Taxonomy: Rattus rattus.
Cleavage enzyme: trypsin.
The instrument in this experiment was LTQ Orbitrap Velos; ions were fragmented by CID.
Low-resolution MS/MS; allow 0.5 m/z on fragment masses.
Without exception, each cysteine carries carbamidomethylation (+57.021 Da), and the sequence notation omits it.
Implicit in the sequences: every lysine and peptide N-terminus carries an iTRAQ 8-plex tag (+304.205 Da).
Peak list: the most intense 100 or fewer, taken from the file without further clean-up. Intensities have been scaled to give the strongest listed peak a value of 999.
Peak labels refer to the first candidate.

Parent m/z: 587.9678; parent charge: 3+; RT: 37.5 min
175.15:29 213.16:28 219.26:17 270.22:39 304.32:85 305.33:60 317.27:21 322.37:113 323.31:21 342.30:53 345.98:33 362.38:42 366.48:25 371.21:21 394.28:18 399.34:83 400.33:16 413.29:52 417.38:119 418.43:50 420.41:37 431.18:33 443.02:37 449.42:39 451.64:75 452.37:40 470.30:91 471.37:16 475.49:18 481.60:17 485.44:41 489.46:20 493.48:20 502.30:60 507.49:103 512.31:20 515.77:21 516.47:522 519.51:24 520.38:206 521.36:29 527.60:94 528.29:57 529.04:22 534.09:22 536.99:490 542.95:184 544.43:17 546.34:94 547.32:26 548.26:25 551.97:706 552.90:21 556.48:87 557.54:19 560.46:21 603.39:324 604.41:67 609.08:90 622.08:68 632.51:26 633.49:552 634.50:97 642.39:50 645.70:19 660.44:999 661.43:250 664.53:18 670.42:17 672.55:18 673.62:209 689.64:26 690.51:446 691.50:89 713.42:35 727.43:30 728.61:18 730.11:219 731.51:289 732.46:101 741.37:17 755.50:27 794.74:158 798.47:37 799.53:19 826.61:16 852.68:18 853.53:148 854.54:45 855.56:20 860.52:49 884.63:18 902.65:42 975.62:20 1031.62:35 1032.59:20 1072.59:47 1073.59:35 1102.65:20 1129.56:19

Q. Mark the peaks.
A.
175.15 y1
304.32 y2
362.38 b1
399.34 y3-H2O
400.33 y3-H2O iso1
417.38 y3
449.42 b2
507.49 b8-H2O^2
516.47 b8^2
520.38 b3
521.36 b3 iso1
536.99 y10^2
542.95 b9-H2O^2
546.34 y4
547.32 y4 iso1
551.97 b9^2
556.48 y11-H2O^2
603.39 y5
604.41 y5 iso1
609.08 b11^2
622.08 y12^2
633.49 b4
634.50 b4 iso1
642.39 y6-H2O
660.44 y6
661.43 y6 iso1
673.62 b12^2
690.51 b5
691.50 b5 iso1
713.42 y7-H2O
730.11 b13^2
731.51 y7
732.46 y7 iso1
794.74 b14^2
860.52 y8
902.65 b7
975.62 y9
1031.62 b8
1032.59 b8 iso1
1072.59 y10
1073.59 y10 iso1
1102.65 b9
1129.56 y11

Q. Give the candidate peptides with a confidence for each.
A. GSALGPDEAGGELER
Match confidence: 99%

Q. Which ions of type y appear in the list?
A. y1, y2, y3, y4, y5, y6, y7, y8, y9, y10, y11 and y12.

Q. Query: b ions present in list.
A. b1, b2, b3, b4, b5, b7, b8, b9, b11, b12, b13 and b14.

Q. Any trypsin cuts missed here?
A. No missed cleavages.

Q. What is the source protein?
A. RCG54528 (rCG_54528, A6JB13, Rattus norvegicus), residues 16 to 30 (other genes whose proteins hold it: 1).